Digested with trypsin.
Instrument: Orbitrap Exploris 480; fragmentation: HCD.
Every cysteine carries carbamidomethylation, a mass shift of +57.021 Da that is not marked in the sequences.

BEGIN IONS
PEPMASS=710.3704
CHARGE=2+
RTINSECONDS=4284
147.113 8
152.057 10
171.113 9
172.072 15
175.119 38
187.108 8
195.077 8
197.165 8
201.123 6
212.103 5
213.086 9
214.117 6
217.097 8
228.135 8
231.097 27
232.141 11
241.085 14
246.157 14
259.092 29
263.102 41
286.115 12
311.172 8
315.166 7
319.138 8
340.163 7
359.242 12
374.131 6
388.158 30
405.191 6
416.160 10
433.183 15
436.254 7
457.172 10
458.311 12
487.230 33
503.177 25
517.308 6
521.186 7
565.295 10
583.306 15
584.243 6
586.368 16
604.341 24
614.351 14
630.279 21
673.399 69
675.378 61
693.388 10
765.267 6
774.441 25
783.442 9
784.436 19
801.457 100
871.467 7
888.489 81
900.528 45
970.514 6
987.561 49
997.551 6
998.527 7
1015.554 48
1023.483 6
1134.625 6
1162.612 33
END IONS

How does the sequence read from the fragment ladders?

The precursor, m/z 710.3704 with charge state 2+, has neutral mass 1418.726 Da.

Starting from water plus a proton (19.018), the y series reads from the C-terminus:
y1 175.119: +156.101 = R
y ion 517.308: +342.189 = a gap (could be R + W, in either order)
y ion 604.341: +87.033 = S
y ion 675.378: +71.037 = A
y ion 774.441: +99.063 = V
y ion 888.489: +114.048 = N
y ion 987.561: +99.072 = V
y ion 1134.625: +147.064 = F
End of the y ladder to MH+: 285.11 = a stretch of undetermined residues

The b series goes from the N-terminus, and its starting value is a proton (1.007):
b ion 172.072: +171.065 = a gap (could be G + N, in either order)
b ion 286.115: +114.043 = N
b ion 433.183: +147.068 = F

Result: {171.065}NFVNVAS{342.189}R, incomplete where a mass is shown.

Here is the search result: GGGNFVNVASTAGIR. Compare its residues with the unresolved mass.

GGG accounts for the 171.065 gap (calc. 171.064).
TAGI accounts for the 342.189 gap (calc. 342.190).
Total: 1418.727 Da calculated, 1418.726 Da from the precursor.

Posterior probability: 99%
Annotation: 172.07 b3; 175.12 y1; 286.12 b4; 319.14 internal GNF; 416.16 b5-NH3; 433.18 b5; 517.31 y5; 604.34 y6; 675.38 y7; 774.44 y8; 871.47 y9-NH3; 888.49 y9; 987.56 y10; 1134.63 y11